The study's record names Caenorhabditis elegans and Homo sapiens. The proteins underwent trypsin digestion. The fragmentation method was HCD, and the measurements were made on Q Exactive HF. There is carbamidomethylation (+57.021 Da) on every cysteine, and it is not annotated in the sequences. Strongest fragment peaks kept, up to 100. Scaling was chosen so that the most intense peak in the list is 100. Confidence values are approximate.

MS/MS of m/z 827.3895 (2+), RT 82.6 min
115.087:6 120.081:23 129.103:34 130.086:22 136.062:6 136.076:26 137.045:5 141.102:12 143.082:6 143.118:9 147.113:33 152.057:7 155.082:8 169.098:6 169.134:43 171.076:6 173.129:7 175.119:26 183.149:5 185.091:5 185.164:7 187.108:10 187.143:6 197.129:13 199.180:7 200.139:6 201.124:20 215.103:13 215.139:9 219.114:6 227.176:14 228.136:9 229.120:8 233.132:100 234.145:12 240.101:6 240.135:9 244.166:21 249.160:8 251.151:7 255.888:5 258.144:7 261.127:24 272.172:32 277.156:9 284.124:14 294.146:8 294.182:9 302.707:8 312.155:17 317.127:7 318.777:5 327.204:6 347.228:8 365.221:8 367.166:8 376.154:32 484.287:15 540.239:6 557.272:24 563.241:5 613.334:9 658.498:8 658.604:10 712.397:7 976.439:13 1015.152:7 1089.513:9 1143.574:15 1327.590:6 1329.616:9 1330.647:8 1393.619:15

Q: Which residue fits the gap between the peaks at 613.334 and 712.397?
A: The gap comes to 99.063. The residue that fits is valine (V), residue mass 99.068.

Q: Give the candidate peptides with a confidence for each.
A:
- M(ox)IDASNFM(ox)VEHLSK | 99%

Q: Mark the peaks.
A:
Imm-F	120.08
y1-H2O	129.10
y1-NH3	130.09
y1	147.11
b2-CH4SO	197.13
a2	233.13
y2	234.15
b2	261.13
b3-CH4SO	312.16
y3	347.23
b3	376.15
y4	484.29
y5	613.33
y6	712.40
y10-CH4SO	1143.57

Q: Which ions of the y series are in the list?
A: y1, y2, y3, y4, y5 and y6.